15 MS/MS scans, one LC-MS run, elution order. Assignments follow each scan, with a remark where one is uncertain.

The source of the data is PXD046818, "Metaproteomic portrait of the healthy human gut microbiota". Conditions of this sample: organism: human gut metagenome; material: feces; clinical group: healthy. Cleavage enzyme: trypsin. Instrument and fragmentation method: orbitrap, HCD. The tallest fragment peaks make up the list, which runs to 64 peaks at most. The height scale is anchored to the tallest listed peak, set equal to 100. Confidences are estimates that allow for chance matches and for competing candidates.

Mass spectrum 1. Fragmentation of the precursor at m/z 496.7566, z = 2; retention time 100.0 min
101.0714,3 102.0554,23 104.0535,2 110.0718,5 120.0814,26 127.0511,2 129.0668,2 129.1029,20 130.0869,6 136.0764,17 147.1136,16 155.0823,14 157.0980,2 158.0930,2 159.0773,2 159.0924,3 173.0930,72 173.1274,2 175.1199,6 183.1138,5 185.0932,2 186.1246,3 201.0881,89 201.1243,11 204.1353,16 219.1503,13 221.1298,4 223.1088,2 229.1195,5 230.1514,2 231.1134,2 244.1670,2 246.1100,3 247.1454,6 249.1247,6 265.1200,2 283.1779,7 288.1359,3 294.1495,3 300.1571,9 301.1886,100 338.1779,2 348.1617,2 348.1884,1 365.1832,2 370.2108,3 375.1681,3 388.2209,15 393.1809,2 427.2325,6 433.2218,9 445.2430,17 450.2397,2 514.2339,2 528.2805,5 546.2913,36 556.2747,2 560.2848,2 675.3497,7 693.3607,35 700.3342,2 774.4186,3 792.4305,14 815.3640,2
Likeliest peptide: AEVFTGSPGK [firm, 99%]
Modified residues: none
Cleavages seen: 8 of 9
Peptide ends: one end was not made by the enzyme
Explained peaks:
102.0554,Imm-E
120.0814,Imm-F
129.1029,y1-H2O
130.0869,y1-NH3
147.1136,y1
155.0823,internal PG
157.0980,internal SP-CO
159.0773,internal TG
173.0930,a2
185.0932,internal SP
186.1246,y2-H2O
201.0881,b2
201.1243,internal EV-CO
204.1353,y2
219.1503,internal VF-CO
221.1298,internal FT-CO
229.1195,internal EV
231.1134,internal FT-H2O
246.1100,internal TGS
247.1454,internal VF
249.1247,internal FT
283.1779,y3-H2O
300.1571,b3
301.1886,y3
338.1779,y7-H2O^2
370.2108,y4-H2O
388.2209,y4
393.1809,internal FTGS
427.2325,y5-H2O
445.2430,y5
528.2805,y6-H2O
546.2913,y6
675.3497,y7-H2O
693.3607,y7
774.4186,y8-H2O
792.4305,y8

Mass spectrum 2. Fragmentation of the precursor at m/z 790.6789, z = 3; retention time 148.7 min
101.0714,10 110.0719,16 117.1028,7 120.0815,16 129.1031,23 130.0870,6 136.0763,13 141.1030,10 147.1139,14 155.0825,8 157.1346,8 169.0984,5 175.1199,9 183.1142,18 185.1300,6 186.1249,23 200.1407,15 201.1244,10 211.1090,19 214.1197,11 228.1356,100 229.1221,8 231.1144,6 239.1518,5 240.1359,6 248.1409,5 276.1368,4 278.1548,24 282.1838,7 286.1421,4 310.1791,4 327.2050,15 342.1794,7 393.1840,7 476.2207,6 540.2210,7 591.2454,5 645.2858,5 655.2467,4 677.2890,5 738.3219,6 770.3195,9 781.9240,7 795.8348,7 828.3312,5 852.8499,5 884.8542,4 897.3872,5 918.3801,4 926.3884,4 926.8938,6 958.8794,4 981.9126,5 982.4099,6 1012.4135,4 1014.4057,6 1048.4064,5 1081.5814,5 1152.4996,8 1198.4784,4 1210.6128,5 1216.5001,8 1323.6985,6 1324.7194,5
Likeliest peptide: INVQFNN(+0.98)GEHGFDNKDM(+15.99)DMK [good, 85%]; alternatively INVQFN(+0.98)NGEHGFDNKDM(+15.99)DMK [speculative, 10%]
The fragments leave the site open.
Modified residues: deamidation on N7 and oxidation on M17
Cleavages seen: 13 of 19
Explained peaks for the leading candidate:
101.0714,Imm-Q
110.0719,Imm-H
120.0815,Imm-F
129.1031,y1-H2O
130.0870,y1-NH3
147.1139,y1
186.1249,internal NV-CO
200.1407,a2
211.1090,b2-NH3
214.1197,internal NV
228.1356,b2
248.1409,internal QF-CO
276.1368,internal QF
278.1548,y2
310.1791,b3-NH3
327.2050,b3
342.1794,internal NVQ
393.1840,y3
476.2207,y4-CH4SO
540.2210,y4
591.2454,y5-CH4SO
645.2858,y11-CH4SO^2
655.2467,y5
677.2890,y11^2
738.3219,y13-CH4SO^2
770.3195,y13^2
852.8499,y15-CH4SO^2
884.8542,y15^2
897.3872,y7
1012.4135,y8
1152.4996,y10-CH4SO
1216.5001,y10

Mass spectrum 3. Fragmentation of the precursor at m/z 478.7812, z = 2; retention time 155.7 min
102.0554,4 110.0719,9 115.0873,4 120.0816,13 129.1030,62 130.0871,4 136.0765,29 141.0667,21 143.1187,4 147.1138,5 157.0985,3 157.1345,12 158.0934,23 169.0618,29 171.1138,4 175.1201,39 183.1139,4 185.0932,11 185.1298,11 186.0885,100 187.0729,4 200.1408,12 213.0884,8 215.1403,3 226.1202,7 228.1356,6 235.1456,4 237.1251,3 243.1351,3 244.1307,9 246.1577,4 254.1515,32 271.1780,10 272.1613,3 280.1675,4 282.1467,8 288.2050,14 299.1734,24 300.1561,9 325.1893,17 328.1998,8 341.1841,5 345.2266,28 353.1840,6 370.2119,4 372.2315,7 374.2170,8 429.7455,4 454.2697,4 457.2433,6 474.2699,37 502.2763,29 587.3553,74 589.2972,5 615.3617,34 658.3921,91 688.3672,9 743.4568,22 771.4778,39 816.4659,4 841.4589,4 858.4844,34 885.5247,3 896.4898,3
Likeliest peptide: ANLAIQ(+0.98)GLR [firm, 99%]
Modified residues: deamidation on Q6
Cleavages seen: 8 of 8
Explained peaks:
143.1187,internal GL-CO
157.1345,internal LA-CO
158.0934,a2
169.0618,b2-NH3
171.1138,internal GL
175.1201,y1
185.1298,internal LA
186.0885,b2
187.0729,internal Q(+0.98)G
200.1408,internal NL-CO
215.1403,internal IQ(+0.98)-CO
228.1356,internal NL
243.1351,internal IQ(+0.98)
271.1780,a3
282.1467,b3-NH3
288.2050,y2
299.1734,b3
300.1561,internal IQ(+0.98)G
328.1998,y3-NH3
345.2266,y3
353.1840,b4-NH3
370.2119,b4
457.2433,y4-NH3
474.2699,y4
587.3553,y5
658.3921,y6
771.4778,y7
885.5247,y8

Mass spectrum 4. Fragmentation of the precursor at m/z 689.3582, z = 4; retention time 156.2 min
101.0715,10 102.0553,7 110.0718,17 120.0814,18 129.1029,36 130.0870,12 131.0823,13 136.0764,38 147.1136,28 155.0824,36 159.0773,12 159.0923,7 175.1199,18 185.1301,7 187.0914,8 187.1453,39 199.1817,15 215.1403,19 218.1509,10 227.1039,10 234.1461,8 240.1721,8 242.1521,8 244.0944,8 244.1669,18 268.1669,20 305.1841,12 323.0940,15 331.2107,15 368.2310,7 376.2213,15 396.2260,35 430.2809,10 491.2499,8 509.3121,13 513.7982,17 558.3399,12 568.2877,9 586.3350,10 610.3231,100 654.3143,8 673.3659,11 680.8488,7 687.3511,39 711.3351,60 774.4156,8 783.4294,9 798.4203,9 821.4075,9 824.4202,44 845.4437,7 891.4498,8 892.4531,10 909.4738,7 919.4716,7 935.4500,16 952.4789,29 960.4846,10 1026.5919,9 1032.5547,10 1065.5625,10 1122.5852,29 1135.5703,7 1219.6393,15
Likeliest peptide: TISANKETAHKEWVVVDATDQVVGR selected as M+1 [tentative, 60%]; alternatively TISAN(+0.98)KETAHKEWVVVDATDQVVGR [speculative, 30%]
Either deamidation, or the instrument picked a heavier isotope.
Explained peaks for the leading candidate:
101.0715,Imm-Q
102.0553,Imm-E
110.0718,Imm-H
159.0923,Imm-W
175.1199,y1
187.1453,a2
215.1403,b2
331.2107,y3
430.2809,y4
558.3399,y5
673.3659,y6
774.4156,y7
798.4203,b14^2
845.4437,b8
960.4846,y9

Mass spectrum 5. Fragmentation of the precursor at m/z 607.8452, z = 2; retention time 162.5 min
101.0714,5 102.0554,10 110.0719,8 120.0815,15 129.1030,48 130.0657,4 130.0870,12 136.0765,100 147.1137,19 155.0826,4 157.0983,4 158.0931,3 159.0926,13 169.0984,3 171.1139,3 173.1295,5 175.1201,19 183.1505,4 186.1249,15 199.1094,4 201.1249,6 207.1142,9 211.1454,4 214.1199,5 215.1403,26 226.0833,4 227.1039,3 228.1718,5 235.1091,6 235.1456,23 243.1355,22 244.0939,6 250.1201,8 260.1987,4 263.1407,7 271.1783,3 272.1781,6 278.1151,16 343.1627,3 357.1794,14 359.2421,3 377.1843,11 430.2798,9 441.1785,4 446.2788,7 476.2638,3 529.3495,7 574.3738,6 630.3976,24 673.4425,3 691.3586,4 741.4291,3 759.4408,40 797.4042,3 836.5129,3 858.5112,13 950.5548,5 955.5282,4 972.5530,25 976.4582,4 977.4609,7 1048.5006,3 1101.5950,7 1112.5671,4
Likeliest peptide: VYNYVKWIK selected as M+2 [firm, 98%]
Modified residues: none
Cleavages seen: 7 of 8
Explained peaks:
129.1030,y1-H2O
130.0870,y1-NH3
136.0765,Imm-Y
147.1137,y1
159.0926,Imm-W
235.1456,a2
260.1987,y2
263.1407,b2
377.1843,b3
441.1785,internal YNY
446.2788,y3
574.3738,y4
673.4425,y5
836.5129,y6
950.5548,y7

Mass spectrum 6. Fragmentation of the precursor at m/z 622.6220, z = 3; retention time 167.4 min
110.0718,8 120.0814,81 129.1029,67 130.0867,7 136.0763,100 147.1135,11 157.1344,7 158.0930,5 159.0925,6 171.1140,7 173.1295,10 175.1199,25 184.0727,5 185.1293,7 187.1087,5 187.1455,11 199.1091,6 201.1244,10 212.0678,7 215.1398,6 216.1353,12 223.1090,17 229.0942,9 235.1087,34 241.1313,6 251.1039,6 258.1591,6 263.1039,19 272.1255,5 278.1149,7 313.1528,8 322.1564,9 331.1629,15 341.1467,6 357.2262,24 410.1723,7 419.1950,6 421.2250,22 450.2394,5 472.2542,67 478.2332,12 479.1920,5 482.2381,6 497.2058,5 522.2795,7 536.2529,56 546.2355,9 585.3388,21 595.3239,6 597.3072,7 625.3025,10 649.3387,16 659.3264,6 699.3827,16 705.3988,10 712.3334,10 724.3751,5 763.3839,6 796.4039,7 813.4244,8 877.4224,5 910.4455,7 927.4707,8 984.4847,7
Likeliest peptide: SKDFFSYNNNIN(+0.98)VM(+15.99)R [firm, 99%]
Modified residues: deamidation on N12 and oxidation on M14
Cleavages seen: 12 of 14
Explained peaks:
120.0814,Imm-F
136.0763,Imm-Y
158.0930,y1-NH3
175.1199,y1
199.1091,b2-NH3
216.1353,b2
223.1090,internal SY-CO
229.0942,internal NN
235.1087,internal FS
251.1039,internal SY
258.1591,y2-CH4SO
263.1039,internal DF
278.1149,internal YN
313.1528,b5^2
322.1564,y2
331.1629,b3
357.2262,y3-CH4SO
410.1723,internal DFF
421.2250,y3
450.2394,a4
472.2542,y4-CH4SO
478.2332,b4
479.1920,internal SYNN
497.2058,internal DFFS
536.2529,y4
585.3388,y5-CH4SO
597.3072,a5
625.3025,b5
649.3387,y5
699.3827,y6-CH4SO
712.3334,b6
763.3839,y6
813.4244,y7-CH4SO
877.4224,y7
927.4707,y8-CH4SO

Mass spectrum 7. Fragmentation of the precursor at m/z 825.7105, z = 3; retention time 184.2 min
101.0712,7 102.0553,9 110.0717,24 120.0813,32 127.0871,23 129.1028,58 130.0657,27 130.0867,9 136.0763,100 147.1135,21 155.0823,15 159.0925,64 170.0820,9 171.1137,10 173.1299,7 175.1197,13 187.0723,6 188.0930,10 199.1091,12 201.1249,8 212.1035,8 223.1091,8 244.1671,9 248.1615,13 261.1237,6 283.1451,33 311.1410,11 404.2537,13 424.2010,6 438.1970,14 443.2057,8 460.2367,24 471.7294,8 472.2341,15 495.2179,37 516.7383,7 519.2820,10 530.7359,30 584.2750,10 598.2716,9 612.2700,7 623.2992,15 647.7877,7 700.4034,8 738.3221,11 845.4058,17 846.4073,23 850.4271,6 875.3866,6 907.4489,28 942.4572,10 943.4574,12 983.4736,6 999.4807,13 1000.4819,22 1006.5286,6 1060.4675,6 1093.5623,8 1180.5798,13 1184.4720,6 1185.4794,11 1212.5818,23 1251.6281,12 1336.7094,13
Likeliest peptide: GEEHWVHNAYASSVGNLYPMGR selected as M+1 [good, 90%]
Modified residues: none
Cleavages seen: 14 of 21
Explained peaks:
102.0553,Imm-E
110.0717,Imm-H
136.0763,Imm-Y
159.0925,Imm-W
175.1197,y1
187.0723,b2
261.1237,internal YP
438.1970,b7^2
443.2057,y4-NH3
460.2367,y4
495.2179,b8^2
530.7359,b9^2
612.2700,b10^2
623.2992,y5
647.7877,b11^2
738.3221,b6
850.4271,y7
875.3866,b7
907.4489,y8
1006.5286,y9
1060.4675,b9
1093.5623,y10
1180.5798,y11
1251.6281,y12

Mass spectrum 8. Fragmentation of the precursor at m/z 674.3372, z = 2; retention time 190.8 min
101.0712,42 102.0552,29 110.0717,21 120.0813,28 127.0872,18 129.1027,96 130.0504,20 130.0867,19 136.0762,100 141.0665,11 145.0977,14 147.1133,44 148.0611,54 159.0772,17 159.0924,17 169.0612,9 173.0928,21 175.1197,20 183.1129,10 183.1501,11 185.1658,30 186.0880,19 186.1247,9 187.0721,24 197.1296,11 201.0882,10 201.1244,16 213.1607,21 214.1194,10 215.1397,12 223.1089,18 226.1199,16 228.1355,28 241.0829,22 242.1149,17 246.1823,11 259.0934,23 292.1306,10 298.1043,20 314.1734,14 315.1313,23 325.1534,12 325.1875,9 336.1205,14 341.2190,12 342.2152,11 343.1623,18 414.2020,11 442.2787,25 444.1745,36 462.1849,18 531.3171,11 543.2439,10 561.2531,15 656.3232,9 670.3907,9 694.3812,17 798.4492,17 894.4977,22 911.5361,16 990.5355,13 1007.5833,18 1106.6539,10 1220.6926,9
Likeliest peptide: ATSTAELLVQGEE [good, 85%]
Modified residues: none
Cleavages seen: 4 of 12
Peptide ends: one end was not made by the enzyme
Explained peaks:
101.0712,Imm-Q
102.0552,Imm-E
130.0504,y1-H2O
145.0977,a2
148.0611,y1
173.0928,b2
242.1149,b3-H2O
259.0934,y2-H2O
314.1734,internal AEL
315.1313,internal QGE
341.2190,internal LVQ
343.1623,b4-H2O
414.2020,b5-H2O
444.1745,y4-H2O
462.1849,y4
543.2439,b6-H2O
561.2531,b6
656.3232,b7-H2O

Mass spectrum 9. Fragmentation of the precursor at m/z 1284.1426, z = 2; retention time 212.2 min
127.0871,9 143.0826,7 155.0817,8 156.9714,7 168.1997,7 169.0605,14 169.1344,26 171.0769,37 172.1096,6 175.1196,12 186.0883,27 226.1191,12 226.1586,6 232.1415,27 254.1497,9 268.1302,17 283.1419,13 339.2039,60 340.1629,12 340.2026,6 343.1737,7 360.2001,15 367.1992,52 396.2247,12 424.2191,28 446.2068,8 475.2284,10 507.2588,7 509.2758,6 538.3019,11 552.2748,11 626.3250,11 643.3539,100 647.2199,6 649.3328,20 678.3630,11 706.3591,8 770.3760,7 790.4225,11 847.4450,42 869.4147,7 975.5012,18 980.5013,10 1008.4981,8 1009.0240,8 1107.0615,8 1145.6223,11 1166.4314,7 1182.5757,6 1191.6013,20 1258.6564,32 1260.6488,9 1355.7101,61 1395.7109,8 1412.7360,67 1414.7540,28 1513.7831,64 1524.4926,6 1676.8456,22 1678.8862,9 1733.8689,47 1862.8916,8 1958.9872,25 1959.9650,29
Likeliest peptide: GQPGP(+15.99)VGPQGYTGPP(+15.99)GLQGFP(+15.99)GLQGR [tentative, 60%]; alternatively GQP(+15.99)GPVGPQGYTGPP(+15.99)GLQGFP(+15.99)GLQGR [speculative, 10%]
The fragments leave the site open.
Explained peaks for the leading candidate:
127.0871,internal PG-CO
143.0826,internal GP(+15.99)-CO
155.0817,internal PG
169.0605,b2-NH3
171.0769,internal GP(+15.99)
175.1196,y1
186.0883,b2
226.1191,internal QP
232.1415,y2
254.1497,internal VGP
268.1302,internal PGP(+15.99)
283.1419,b3
340.1629,b4
343.1737,y3-NH3
360.2001,y3
367.1992,internal PGP(+15.99)V
424.2191,internal PGP(+15.99)VG
446.2068,internal PQGY
509.2758,internal PP(+15.99)GLQ
552.2748,b6
626.3250,y6-NH3
643.3539,y6
678.3630,y13^2
706.3591,b8
790.4225,y7
847.4450,y8
975.5012,y9
1008.4981,y20^2
1191.6013,y24^2
1258.6564,y12
1355.7101,y13
1395.7109,y14-NH3
1412.7360,y14
1513.7831,y15
1676.8456,y16
1733.8689,y17
1958.9872,y19

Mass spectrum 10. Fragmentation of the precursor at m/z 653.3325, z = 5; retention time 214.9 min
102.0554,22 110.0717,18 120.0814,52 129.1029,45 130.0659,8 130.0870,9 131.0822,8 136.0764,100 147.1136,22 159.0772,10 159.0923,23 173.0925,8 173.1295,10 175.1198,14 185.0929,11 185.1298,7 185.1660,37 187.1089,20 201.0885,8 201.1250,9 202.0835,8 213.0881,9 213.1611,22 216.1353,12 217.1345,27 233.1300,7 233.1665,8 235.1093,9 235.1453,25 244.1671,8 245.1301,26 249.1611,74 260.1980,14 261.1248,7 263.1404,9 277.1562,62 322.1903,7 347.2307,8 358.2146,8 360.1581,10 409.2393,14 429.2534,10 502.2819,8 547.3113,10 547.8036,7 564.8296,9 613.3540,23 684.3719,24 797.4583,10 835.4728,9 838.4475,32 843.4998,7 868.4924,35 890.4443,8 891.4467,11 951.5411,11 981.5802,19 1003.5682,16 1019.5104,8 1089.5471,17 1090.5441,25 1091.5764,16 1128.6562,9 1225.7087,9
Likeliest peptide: IYVSDDGKAHFSISNSAEDPFIAIHAESKL selected as M+1 [good, 85%]
Modified residues: none
Cleavages seen: 10 of 29
Explained peaks:
102.0554,Imm-E
110.0717,Imm-H
120.0814,Imm-F
131.0822,internal SA-CO
136.0764,Imm-Y
159.0772,internal SA
173.0925,internal AE-CO
173.1295,internal SI-CO
185.0929,internal DP-CO
185.1298,internal IA
187.1089,internal VS
201.0885,internal AE
201.1250,internal SI
202.0835,internal SN
213.0881,internal DP
216.1353,internal SK
217.1345,internal PF-CO
235.1093,internal FS
235.1453,internal YV-CO
245.1301,internal PF
249.1611,a2
260.1980,y2
263.1404,internal YV
277.1562,b2
322.1903,internal AIH
347.2307,y3
358.2146,b3-H2O
360.1581,internal DPF
409.2393,y11^3
429.2534,internal PFIA
547.3113,y5
564.8296,y10^2
613.3540,y11^2
684.3719,y6
797.4583,y7
868.4924,y8
981.5802,y9
1128.6562,y10
1225.7087,y11

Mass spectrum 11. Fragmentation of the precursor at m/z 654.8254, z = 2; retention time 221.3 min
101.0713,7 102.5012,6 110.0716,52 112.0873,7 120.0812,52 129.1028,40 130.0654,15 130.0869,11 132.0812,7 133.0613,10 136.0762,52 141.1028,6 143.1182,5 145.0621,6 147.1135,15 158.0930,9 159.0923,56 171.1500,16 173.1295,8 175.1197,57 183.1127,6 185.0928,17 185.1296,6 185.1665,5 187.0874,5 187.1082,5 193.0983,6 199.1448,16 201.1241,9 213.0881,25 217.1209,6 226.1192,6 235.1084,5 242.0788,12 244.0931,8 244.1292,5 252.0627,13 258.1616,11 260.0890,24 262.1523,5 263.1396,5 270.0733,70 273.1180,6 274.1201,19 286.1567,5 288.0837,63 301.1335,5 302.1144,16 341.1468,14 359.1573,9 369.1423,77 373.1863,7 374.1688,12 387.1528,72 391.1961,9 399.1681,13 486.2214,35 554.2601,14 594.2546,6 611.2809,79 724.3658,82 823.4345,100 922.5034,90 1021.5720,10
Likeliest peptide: (+27.99)-DGSVVVLGYTDR [good, 85%]; alternatively DGS(+27.99)VVVLGYTDR [speculative, 5%]
The fragments leave the site open.
Modified residues: formylation on the N-terminus
Cleavages seen: 8 of 11
Explained peaks for the leading candidate:
112.0873,Imm-R-NH3
136.0762,Imm-Y
145.0621,internal GS
158.0930,y1-NH3
171.1500,internal VV-CO
175.1197,y1
187.1082,internal SV
199.1448,internal VV
226.1192,internal GSV-H2O
244.1292,internal GSV
260.0890,a3
270.0733,b3-H2O
273.1180,y2-NH3
288.0837,b3
359.1573,a4
369.1423,b4-H2O
373.1863,y3-H2O
374.1688,y3-NH3
387.1528,b4
391.1961,y3
486.2214,b5
554.2601,y4
594.2546,y5-NH3
611.2809,y5
724.3658,y6
823.4345,y7
922.5034,y8
1021.5720,y9

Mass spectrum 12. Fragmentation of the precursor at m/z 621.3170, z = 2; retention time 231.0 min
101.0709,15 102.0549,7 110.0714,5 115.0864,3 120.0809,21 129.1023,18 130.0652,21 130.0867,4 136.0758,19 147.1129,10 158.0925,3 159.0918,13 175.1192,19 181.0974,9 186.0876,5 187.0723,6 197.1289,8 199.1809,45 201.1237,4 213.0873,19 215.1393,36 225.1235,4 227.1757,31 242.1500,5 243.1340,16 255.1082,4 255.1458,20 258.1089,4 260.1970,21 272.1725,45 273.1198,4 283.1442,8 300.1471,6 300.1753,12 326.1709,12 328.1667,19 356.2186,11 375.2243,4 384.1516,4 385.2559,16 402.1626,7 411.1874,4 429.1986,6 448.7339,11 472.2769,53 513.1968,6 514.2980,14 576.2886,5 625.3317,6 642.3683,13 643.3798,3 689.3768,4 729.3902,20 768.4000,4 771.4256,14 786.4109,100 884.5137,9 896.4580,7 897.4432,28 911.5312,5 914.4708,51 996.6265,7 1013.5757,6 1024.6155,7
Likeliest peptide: (+27.99)-WLQGSQELPR [good, 90%]
Modified residues: formylation on the N-terminus
Cleavages seen: 7 of 9
Explained peaks:
101.0709,Imm-Q
102.0549,Imm-E
158.0925,y1-NH3
159.0918,Imm-W
175.1192,y1
186.0876,internal QG
215.1393,internal EL-CO
225.1235,internal EL-H2O
242.1500,internal LQ
243.1340,internal EL
255.1082,internal QGS-H2O
255.1458,y2-NH3
258.1089,internal QE
272.1725,y2
273.1198,internal QGS
328.1667,b2
385.2559,y3
402.1626,internal GSQE
448.7339,y8-H2O^2
514.2980,y4
625.3317,y5-NH3
729.3902,y6
768.4000,y7-H2O
786.4109,y7
896.4580,y8-H2O
897.4432,y8-NH3
914.4708,y8

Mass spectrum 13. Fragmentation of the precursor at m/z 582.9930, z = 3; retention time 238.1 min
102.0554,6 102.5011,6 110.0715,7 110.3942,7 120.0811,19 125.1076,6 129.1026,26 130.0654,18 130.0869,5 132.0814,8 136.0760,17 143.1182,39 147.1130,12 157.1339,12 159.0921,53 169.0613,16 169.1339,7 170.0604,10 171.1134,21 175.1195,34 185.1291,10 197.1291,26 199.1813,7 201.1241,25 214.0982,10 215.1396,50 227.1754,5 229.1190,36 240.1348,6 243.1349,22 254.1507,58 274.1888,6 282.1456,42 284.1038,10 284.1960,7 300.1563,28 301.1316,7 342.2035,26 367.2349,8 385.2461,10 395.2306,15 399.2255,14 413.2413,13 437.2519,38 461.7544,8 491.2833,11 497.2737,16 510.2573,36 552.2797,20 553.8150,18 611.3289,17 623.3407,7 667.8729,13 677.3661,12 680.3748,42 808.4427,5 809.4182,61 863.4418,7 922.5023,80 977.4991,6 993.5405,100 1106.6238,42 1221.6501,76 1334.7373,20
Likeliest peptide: LT(+27.99)GLLDLALEKDYVR [tentative, 40%]; alternatively (+27.99)-LTGLLDLALEKDYVR [speculative, 20%]
The fragments leave the site open.
Explained peaks for the leading candidate:
102.0554,Imm-E
136.0760,Imm-Y
143.1182,internal GL-CO
157.1339,internal LA-CO
171.1134,internal GL
175.1195,y1
185.1291,internal LA
199.1813,internal LL-CO
201.1241,internal LD-CO
215.1396,a2
227.1754,internal LL
229.1190,internal LD
243.1349,b2
274.1888,y2
282.1456,b3-H2O
284.1960,internal GLL
300.1563,b3
342.2035,internal LLD
385.2461,a4
395.2306,b4-H2O
399.2255,internal GLLD
413.2413,b4
437.2519,y3
461.7544,y7^2
497.2737,y8^2
552.2797,y4
553.8150,y9^2
611.3289,y10^2
623.3407,b6-H2O
667.8729,y11^2
680.3748,y5
808.4427,y14-H2O^2
809.4182,y6
922.5023,y7
993.5405,y8
1106.6238,y9
1221.6501,y10
1334.7373,y11

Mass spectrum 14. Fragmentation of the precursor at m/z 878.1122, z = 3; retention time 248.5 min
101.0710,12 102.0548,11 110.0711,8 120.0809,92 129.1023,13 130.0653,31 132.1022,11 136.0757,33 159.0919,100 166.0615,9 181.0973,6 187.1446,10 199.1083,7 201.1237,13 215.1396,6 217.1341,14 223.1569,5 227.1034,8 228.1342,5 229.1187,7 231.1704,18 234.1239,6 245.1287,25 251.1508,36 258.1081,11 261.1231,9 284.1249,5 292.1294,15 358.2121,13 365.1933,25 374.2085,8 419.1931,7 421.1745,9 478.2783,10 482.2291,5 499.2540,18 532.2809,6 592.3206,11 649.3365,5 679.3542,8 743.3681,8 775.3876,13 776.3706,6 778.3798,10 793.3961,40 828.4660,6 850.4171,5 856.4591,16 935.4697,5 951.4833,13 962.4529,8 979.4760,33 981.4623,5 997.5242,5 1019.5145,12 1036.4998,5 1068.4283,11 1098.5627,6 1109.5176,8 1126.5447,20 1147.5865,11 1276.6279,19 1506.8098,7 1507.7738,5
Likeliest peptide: LHNLNSNWFPEGSKPFIYQEVI [good, 90%]
Modified residues: none
Cleavages seen: 10 of 21
Peptide ends: one end was not made by the enzyme
Explained peaks:
101.0710,Imm-Q
102.0548,Imm-E
110.0711,Imm-H
120.0809,Imm-F
132.1022,y1
136.0757,Imm-Y
159.0919,Imm-W
199.1083,internal PE-CO
201.1237,internal EV-CO
217.1341,internal FP-CO
223.1569,a2
227.1034,internal PE
228.1342,internal NL
229.1187,internal EV
231.1704,y2
245.1287,internal FP
251.1508,b2
258.1081,internal QE
284.1249,internal PEG
292.1294,internal YQ
358.2121,internal PFI
365.1933,b3
421.1745,internal YQE
478.2783,b4
499.2540,internal PEGSK
592.3206,b5
649.3365,internal PFIYQ
679.3542,b6
775.3876,b7-H2O
776.3706,b7-NH3
778.3798,internal PFIYQE
793.3961,b7
951.4833,a8
962.4529,b8-NH3
979.4760,b8
1109.5176,b9-NH3
1126.5447,b9

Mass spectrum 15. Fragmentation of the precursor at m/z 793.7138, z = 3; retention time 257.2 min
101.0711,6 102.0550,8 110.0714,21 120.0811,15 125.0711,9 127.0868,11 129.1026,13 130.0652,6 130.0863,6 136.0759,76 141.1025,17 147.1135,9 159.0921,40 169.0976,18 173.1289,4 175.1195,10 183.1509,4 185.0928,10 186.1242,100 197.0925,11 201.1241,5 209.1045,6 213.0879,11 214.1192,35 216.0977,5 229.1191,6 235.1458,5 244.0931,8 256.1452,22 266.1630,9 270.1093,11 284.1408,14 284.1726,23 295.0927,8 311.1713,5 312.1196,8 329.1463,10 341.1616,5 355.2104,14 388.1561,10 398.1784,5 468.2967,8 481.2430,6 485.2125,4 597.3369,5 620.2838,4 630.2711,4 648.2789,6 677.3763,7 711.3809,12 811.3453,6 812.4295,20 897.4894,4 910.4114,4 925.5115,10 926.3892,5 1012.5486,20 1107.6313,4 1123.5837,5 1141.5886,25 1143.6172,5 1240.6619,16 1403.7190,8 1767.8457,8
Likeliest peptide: not identified